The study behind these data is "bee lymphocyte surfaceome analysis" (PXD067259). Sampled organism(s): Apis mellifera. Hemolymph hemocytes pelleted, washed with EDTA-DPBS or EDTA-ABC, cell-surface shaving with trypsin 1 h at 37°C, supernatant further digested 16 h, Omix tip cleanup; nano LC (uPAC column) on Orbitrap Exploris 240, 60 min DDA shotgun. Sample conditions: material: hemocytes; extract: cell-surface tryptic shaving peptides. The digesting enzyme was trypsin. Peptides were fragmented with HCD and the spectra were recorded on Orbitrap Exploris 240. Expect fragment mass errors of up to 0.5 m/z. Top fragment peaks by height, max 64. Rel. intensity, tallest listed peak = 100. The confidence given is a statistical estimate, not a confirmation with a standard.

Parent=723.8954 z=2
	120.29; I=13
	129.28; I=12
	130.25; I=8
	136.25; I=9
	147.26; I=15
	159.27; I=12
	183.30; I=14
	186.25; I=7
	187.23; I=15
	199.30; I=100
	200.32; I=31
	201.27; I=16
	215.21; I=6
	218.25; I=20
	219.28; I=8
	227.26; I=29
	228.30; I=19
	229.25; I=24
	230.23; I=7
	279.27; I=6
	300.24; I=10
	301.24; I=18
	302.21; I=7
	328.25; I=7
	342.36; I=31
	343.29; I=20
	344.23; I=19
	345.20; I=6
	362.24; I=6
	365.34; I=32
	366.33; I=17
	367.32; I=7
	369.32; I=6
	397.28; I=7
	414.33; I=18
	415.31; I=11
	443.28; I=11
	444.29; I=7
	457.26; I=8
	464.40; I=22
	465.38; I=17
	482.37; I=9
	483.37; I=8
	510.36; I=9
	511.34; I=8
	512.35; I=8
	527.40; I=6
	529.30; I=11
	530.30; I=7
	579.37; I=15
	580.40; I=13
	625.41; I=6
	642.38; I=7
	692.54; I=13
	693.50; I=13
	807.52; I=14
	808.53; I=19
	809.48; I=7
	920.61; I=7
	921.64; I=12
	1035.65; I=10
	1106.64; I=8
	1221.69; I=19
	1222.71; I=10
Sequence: LLDANLDIDVFAK [99%]
Formula: C66H107N15O21
Precursor mass error: -0.2 ppm
Explained intensity: 38%
Cleavages seen: 10 of 12
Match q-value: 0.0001
Species: Apis mellifera
Observed mass: 1445.776 Da
Residues whose order the peaks leave open: A4-N5
Explained peaks:
	120.29; I=13 <F immonium>
	129.28; I=12 <y1-H2O>
	130.25; I=8 <none>
	136.25; I=9 <none>
	147.26; I=15 <y1>
	159.27; I=12 <none>
	183.30; I=14 <none>
	186.25; I=7 <none>
	187.23; I=15 <none>
	199.30; I=100 <a2>
	200.32; I=31 <none>
	201.27; I=16 <none>
	215.21; I=6 <none>
	218.25; I=20 <y2>
	219.28; I=8 <none>
	227.26; I=29 <b2>
	228.30; I=19 <none>
	229.25; I=24 <none>
	230.23; I=7 <none>
	279.27; I=6 <none>
	300.24; I=10 <none>
	301.24; I=18 <none>
	302.21; I=7 <none>
	328.25; I=7 <none>
	342.36; I=31 <b3>
	343.29; I=20 <none>
	344.23; I=19 <none>
	345.20; I=6 <none>
	362.24; I=6 <none>
	365.34; I=32 <y3>
	366.33; I=17 <none>
	367.32; I=7 <none>
	369.32; I=6 <none>
	397.28; I=7 <none>
	414.33; I=18 <none>
	415.31; I=11 <none>
	443.28; I=11 <none>
	444.29; I=7 <none>
	457.26; I=8 <none>
	464.40; I=22 <y4>
	465.38; I=17 <none>
	482.37; I=9 <none>
	483.37; I=8 <none>
	510.36; I=9 <b5-NH3>
	511.34; I=8 <none>
	512.35; I=8 <none>
	527.40; I=6 <b5>
	529.30; I=11 <none>
	530.30; I=7 <none>
	579.37; I=15 <y5>
	580.40; I=13 <none>
	625.41; I=6 <none>
	642.38; I=7 <none>
	692.54; I=13 <y6>
	693.50; I=13 <none>
	807.52; I=14 <y7>
	808.53; I=19 <none>
	809.48; I=7 <none>
	920.61; I=7 <y8>
	921.64; I=12 <none>
	1035.65; I=10 <none>
	1106.64; I=8 <none>
	1221.69; I=19 <none>
	1222.71; I=10 <none>